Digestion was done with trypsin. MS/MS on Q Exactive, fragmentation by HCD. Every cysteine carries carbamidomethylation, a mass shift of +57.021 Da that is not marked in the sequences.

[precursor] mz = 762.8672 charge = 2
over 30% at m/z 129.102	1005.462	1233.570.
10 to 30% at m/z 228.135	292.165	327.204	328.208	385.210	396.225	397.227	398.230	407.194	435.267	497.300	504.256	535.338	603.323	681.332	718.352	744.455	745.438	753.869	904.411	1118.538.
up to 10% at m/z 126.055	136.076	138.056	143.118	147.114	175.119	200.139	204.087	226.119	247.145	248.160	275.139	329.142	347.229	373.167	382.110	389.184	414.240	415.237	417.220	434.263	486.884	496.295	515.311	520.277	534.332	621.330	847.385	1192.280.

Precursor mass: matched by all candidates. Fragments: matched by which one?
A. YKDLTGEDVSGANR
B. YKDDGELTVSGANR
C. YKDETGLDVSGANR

Answer: A (YKDLTGEDVSGANR). Matched b and y ion counts: 15 for A, 9 for B and 10 for C.

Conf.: secure, 99%
Fragment assignments:
Y immonium: 136.08
y1: 175.12
b2-NH3: 275.14
b2: 292.17
b3-H2O: 389.18
b3: 407.19
y4: 417.22
y5: 504.26
b4: 520.28
y6: 603.32
b5: 621.33
y13²⁺: 681.33
y7: 718.35
parent-H2O²⁺: 753.87
y8: 847.39
y9: 904.41
y10: 1005.46
y11: 1118.54
y12: 1233.57